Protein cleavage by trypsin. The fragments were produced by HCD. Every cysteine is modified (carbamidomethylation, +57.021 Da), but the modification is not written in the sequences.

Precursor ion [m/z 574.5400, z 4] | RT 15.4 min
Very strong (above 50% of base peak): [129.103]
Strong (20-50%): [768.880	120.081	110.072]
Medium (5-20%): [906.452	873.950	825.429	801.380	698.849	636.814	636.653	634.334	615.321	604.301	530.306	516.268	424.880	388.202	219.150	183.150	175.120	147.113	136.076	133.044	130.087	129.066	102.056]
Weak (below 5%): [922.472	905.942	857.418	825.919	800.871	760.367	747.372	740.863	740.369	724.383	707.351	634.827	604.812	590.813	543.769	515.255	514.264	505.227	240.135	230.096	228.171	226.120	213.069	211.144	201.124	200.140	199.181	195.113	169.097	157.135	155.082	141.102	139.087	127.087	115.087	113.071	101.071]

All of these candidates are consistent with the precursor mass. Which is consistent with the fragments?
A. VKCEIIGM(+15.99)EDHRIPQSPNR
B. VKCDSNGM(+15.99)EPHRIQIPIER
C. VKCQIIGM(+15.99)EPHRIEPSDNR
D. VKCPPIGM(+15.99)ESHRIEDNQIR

D, which is VKCPPIGM(+15.99)ESHRIEDNQIR. Compare the matched b and y ions: 4 for A, 4 for B, 5 for C and 14 for D.

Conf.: firm, 99%
Fragment assignments:
imm. Q: 101.071
imm. E: 102.056
imm. H: 110.072
imm. C(cam): 133.044
y1: 175.120
b2-NH3: 211.144
b2: 228.171
b3: 388.202
internal-RIED: 514.264
y12^3: 515.255
y4: 530.306
y9^2: 590.813
y15^3: 604.301
y10^2: 634.334
y16^3: 636.653
y11^2: 698.849
y13-CH4SO^2: 768.880
y13^2: 800.871
y13^2 isotope: 801.380
b14^2: 825.919
y14^2: 857.418
y15-CH4SO^2: 873.950
y15^2: 905.942
y15^2 isotope: 906.452